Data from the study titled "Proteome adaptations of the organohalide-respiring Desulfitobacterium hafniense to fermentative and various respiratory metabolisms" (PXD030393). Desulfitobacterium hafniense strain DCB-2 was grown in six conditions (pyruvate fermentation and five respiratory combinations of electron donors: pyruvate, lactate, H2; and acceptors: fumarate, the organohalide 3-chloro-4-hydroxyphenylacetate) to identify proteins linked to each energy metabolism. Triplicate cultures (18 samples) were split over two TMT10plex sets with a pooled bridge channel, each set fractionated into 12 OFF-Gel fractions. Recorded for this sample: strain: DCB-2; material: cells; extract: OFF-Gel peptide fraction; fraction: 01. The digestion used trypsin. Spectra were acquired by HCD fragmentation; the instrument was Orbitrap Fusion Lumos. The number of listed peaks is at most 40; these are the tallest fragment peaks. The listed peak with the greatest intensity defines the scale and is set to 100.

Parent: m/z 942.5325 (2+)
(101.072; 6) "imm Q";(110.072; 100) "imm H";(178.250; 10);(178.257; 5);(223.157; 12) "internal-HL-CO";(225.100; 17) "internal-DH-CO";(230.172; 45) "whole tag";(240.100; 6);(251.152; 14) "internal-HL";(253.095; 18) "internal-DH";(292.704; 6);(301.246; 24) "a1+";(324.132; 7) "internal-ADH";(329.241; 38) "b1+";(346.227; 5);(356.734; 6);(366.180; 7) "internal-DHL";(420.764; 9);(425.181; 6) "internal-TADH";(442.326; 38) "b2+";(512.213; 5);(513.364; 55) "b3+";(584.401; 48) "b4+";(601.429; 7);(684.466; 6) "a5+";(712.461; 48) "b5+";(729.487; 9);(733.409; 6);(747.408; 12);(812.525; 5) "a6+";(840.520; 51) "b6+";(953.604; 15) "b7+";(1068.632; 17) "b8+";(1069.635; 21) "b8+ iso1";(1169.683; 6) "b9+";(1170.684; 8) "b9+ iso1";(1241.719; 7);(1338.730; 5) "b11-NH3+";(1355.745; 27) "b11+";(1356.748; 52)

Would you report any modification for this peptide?
Yes, specifically a TMT 6/10/11-plex tag on the N-terminus.

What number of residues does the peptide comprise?
Its length is 15 residues.

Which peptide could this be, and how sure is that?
{"[+229.1629]-VIAAQQIDTADHLLF": 0.99}

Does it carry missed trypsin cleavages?
Count: 0.

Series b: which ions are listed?
b1, b2, b3, b4, b5, b6, b7, b8, b9 and b11.

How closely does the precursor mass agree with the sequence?
The theoretical m/z is 942.5251, which gives an error of +7.9 ppm.

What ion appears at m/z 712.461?
Assignment for m/z 712.461: b5+, i.e. the first 5 residues (VIAAQ), charge 1+.